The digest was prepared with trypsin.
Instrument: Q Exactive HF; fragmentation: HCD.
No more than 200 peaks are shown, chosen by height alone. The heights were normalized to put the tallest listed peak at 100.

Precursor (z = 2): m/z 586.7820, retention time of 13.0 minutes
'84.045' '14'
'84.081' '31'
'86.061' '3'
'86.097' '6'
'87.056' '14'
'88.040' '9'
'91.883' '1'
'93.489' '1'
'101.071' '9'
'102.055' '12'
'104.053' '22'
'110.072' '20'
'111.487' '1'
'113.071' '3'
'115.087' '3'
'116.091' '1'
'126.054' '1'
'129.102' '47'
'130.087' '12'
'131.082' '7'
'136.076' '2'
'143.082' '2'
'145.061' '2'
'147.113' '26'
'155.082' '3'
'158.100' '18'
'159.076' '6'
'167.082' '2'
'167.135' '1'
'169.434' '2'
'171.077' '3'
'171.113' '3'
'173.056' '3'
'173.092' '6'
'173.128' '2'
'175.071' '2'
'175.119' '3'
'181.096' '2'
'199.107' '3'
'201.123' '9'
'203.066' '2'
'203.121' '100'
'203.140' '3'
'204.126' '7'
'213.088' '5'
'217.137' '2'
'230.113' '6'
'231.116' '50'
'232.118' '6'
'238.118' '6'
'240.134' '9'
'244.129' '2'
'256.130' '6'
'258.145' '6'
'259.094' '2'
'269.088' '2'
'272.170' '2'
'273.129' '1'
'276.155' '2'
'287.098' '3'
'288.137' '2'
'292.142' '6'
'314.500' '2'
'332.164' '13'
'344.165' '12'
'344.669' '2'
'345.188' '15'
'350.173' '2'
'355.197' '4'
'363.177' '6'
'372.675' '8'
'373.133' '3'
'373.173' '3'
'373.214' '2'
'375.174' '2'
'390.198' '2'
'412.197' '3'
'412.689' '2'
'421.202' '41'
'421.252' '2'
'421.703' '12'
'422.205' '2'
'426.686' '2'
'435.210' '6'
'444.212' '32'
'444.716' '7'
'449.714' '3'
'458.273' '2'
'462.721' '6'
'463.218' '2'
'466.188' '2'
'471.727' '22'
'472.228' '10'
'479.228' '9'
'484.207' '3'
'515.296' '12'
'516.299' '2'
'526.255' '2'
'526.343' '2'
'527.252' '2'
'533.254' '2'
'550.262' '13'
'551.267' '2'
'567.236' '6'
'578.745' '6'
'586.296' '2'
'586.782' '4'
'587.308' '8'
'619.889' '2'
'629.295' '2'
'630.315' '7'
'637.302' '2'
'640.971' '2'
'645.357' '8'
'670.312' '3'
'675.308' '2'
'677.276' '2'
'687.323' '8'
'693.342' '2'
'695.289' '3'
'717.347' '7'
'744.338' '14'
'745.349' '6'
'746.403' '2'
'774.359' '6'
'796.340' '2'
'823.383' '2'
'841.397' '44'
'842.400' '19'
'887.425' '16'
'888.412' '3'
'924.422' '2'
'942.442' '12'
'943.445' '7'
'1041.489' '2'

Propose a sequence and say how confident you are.
MVTPGHACTQK
Match confidence: 99%

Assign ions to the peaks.
ion	m/z
Imm-Q-NH3	84.045
Imm-K-NH3	84.081
Imm-Q	101.071
Imm-M	104.053
Imm-H	110.072
y1-H2O	129.102
y1-NH3	130.087
y1	147.113
int. PG	155.082
int. TP-CO	171.113
int. VT-CO	173.128
int. TP-H2O	181.096
int. TP	199.107
int. VT	201.123
a2	203.121
a2 M+1	204.126
int. TQ	230.113
b2	231.116
b2 M+1	232.118
int. TPG-H2O	238.118
int. TPG	256.130
y2-NH3	258.145
int. PGH	292.142
b3	332.164
y6²⁺	344.165
y6²⁺ M+1	344.669
int. VTPG	355.197
int. PGHA	363.177
y7²⁺	372.675
y7²⁺ M+1	373.173
y8-H2O²⁺	412.197
y8-NH3²⁺	412.689
y8²⁺	421.202
y8²⁺ M+1	421.703
y8²⁺ M+2	422.205
y9-H2O²⁺	462.721
int. PGHAC	466.188
y9²⁺	471.727
y9²⁺ M+1	472.228
y4	479.228
y5	550.262
y5 M+1	551.267
int. PGHACT	567.236
parent²⁺	586.782
y6	687.323
y7	744.338
y7 M+1	745.349
y8-H2O	823.383
y8	841.397
y8 M+1	842.400
y9	942.442
y9 M+1	943.445

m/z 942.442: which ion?
m/z 942.442 is identified as y9, representing the last 9 residues (TPGHACTQK), charge 1+.

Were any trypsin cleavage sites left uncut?
No site was missed.